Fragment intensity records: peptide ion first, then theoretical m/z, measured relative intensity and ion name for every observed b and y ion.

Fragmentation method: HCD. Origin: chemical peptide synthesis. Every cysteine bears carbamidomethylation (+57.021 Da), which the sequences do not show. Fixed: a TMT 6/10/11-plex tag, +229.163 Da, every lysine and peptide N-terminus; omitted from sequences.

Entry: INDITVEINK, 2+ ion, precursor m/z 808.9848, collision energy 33
343.254; 54% = b1
376.276; 29% = y1
457.297; 15% = b2
490.319; 33% = y2
572.324; 100% = b3
603.403; 32% = y3
685.408; 27% = b4
732.445; 33% = y4
786.456; 31% = b5
831.514; 19% = y5
885.524; 24% = b6
932.561; 37% = y6
1014.567; 28% = b7
1045.646; 51% = y7
1127.651; 13% = b8
1160.672; 8% = y8
1241.694; 6% = b9
1274.715; 28% = y9

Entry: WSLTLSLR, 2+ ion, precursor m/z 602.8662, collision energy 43
175.119; 100% = y1
288.203; 7% = y2
375.235; 8% = y3
416.250; 26% = b1
488.319; 7% = y4
503.282; 31% = b2
589.367; 11% = y5
616.366; 34% = b3
702.451; 5% = y6
717.413; 47% = b4
789.483; 20% = y7
830.497; 15% = b5
917.529; 18% = b6

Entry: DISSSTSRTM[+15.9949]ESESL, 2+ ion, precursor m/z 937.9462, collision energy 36
132.102; 3% = y1
219.134; 12% = y2
345.197; 100% = b1
348.177; 1% = y3
458.281; 29% = b2
532.283; 18% = b8^2
545.313; 18% = b3
582.807; 4% = b9^2
632.345; 11% = b4
656.324; 1% = b10^2
719.377; 12% = b5
720.846; 5% = b11^2
764.362; 3% = b12^2
820.425; 13% = b6
828.883; 9% = b13^2
872.399; 7% = b14^2
907.457; 14% = b7
1055.467; 1% = y9
1063.558; 2% = b8
1330.579; 2% = y12
1417.611; 2% = y13
1530.695; 2% = y14
1656.758; 8% = b13

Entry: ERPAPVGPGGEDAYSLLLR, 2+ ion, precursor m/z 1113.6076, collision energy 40
175.119; 86% = y1
288.203; 11% = y2
359.213; 29% = b1
401.287; 9% = y3
514.371; 7% = y4
515.314; 32% = b2
574.325; 3% = b10^2
601.403; 8% = y5
612.367; 3% = b3
638.846; 7% = b11^2
674.349; 2% = y13^2
683.404; 9% = b4
696.359; 100% = b12^2
731.878; 43% = b13^2
764.466; 7% = y6
813.410; 31% = b14^2
835.504; 97% = y7
856.926; 34% = b15^2
879.525; 10% = b6
913.468; 10% = b16^2
934.505; 10% = y18^2
936.546; 10% = b7
950.531; 15% = y8
970.010; 4% = b17^2
1079.573; 3% = y9
1090.621; 4% = b9
1136.595; 5% = y10
1147.642; 3% = b10
1193.616; 5% = y11
1276.685; 9% = b11
1290.669; 14% = y12
1347.690; 20% = y13
1391.712; 40% = b12
1446.759; 4% = y14
1462.749; 6% = b13
1543.812; 12% = y15
1625.812; 2% = b14
1711.901; 17% = y17

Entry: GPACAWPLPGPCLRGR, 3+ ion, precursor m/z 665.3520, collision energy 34
175.119; 13% = y1
232.140; 6% = y2
287.192; 10% = b1
379.708; 7% = y6^2
384.244; 3% = b2
388.242; 2% = y3
408.219; 2% = y7^2
455.282; 9% = b3
456.745; 90% = y8^2
501.326; 2% = y4
513.287; 1% = y9^2
561.814; 39% = y10^2
615.312; 23% = b4
654.853; 10% = y11^2
686.349; 100% = b5
690.372; 4% = y12^2
758.409; 4% = y6
770.387; 2% = y13^2
805.906; 2% = y14^2
815.430; 6% = y7
854.432; 8% = y15^2
872.429; 50% = b6
881.958; 2% = b14^2
910.469; 3% = b15^2
912.483; 42% = y8
1025.567; 3% = y9
1082.565; 8% = b8
1122.620; 11% = y10

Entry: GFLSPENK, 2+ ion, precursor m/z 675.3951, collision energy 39
287.192; 81% = b1
358.711; 5% = y4^2
376.276; 42% = y1
402.227; 1% = y5^2
434.260; 100% = b2
490.319; 45% = y2
547.344; 65% = b3
619.361; 8% = y3
634.376; 64% = b4
716.414; 81% = y4
803.446; 37% = y5
860.472; 12% = b6
916.530; 12% = y6
974.514; 6% = b7
1063.599; 3% = y7

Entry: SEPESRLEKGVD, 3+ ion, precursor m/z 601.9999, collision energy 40
317.202; 25% = b1
446.245; 91% = b2
458.240; 16% = b6^2
543.298; 9% = b3
566.830; 100% = y8^2
579.304; 14% = b8^2
647.393; 20% = y4
672.340; 76% = b4
679.878; 46% = y10^2
744.399; 17% = y11^2
776.435; 16% = y5
889.519; 17% = y6

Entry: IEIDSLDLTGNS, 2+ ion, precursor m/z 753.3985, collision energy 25
220.093; 32% = y2
277.114; 21% = y3
343.254; 23% = b1
378.162; 42% = y4
472.297; 6% = b2
491.246; 11% = y5
585.381; 15% = b3
700.408; 26% = b4
787.440; 26% = b5
900.524; 33% = b6
1015.551; 100% = b7
1128.635; 59% = b8
1229.683; 37% = b9
1286.704; 22% = b10

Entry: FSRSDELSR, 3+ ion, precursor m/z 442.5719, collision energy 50
175.119; 100% = y1
262.151; 26% = y2
310.690; 9% = b3^2
354.206; 2% = b4^2
375.235; 17% = y3
377.239; 29% = b1
411.719; 32% = b5^2
464.271; 15% = b2
504.278; 22% = y4
619.305; 6% = y5
706.337; 10% = y6

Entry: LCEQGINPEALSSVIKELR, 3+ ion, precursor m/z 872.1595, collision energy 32
175.119; 31% = y1
288.203; 23% = y2
343.254; 46% = b1
444.297; 8% = y5^2
503.285; 8% = b2
580.864; 8% = y8^2
632.328; 15% = b3
637.406; 8% = y9^2
672.924; 31% = y10^2
760.386; 15% = b4
774.503; 8% = y4
785.972; 62% = y12^2
817.408; 46% = b5
842.993; 38% = y13^2
887.588; 23% = y5
928.046; 23% = y15^2
930.492; 54% = b6
992.075; 15% = y16^2
1044.535; 100% = b7
1056.597; 15% = y17^2
1073.688; 15% = y7
1099.616; 8% = b16^2
1136.612; 23% = y18^2
1160.720; 31% = y8
1164.138; 31% = b17^2
1220.680; 38% = b18^2
1270.630; 15% = b9
1273.804; 15% = y9
1344.841; 15% = y10
1570.937; 23% = y12

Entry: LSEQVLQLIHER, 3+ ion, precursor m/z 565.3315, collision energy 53
175.119; 78% = y1
221.114; 12% = y3^2
277.656; 1% = y4^2
304.162; 27% = y2
343.254; 90% = b1
430.286; 85% = b2
441.220; 32% = y3
554.305; 22% = y4
667.389; 14% = y5
687.387; 100% = b4
786.456; 15% = b5
795.447; 8% = y6
899.540; 2% = b6
908.531; 4% = y7

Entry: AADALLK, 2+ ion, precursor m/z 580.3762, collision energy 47
301.207; 38% = b1
372.244; 17% = b2
376.276; 50% = y1
487.271; 100% = b3
489.360; 27% = y2
558.308; 59% = b4
602.444; 8% = y3
671.393; 26% = b5
673.481; 13% = y4
784.477; 6% = b6
788.508; 4% = y5
859.545; 4% = y6